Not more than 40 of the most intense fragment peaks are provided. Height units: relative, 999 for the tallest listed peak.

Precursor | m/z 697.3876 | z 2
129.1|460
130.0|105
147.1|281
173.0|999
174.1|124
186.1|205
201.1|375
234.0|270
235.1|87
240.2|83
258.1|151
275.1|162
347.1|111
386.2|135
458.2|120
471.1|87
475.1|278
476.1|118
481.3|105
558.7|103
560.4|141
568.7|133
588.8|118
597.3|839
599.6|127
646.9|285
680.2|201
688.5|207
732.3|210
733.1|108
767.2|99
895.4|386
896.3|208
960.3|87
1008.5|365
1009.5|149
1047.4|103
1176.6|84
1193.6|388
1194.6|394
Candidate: TVGQLYKEQLSK
Chance of being right: 99%
Calculated monoisotopic mass: 1392.7613 Da; Precursor error: -0.5 ppm; Observed mass: 1392.761 Da; Residues whose order the peaks leave open: K7-E8
Assigned peaks:
129.1  y1-H2O
147.1  y1
173.0  a2
201.1  b2
234.0  y2
240.2  b3-H2O
258.1  b3
347.1  y3
386.2  b4
458.2  y4-NH3
471.1  a5
475.1  y4
476.1  y4 isotope
481.3  b5-H2O
568.7  y9++
597.3  y10++
646.9  y11++
688.5  precursor-H2O++
732.3  y6
733.1  y6 isotope
895.4  y7
896.3  y7 isotope
1008.5  y8
1009.5  y8 isotope
1047.4  b9
1176.6  y10-NH3
1193.6  y10

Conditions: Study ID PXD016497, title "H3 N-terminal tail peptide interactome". The material is from Xenopus laevis. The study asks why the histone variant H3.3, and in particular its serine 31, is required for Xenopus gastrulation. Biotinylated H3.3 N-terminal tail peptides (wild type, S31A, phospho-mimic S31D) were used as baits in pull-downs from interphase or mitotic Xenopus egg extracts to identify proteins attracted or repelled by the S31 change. The sample: material: egg extract; extract: biotinylated H3.3 N-terminal tail peptide pull-down, streptavidin beads. The peptides come from proteins digested with trypsin. Peptides were fragmented with HCD and the spectra were recorded on Orbitrap Fusion. Fragment masses are of low resolution, good to about 0.5 m/z.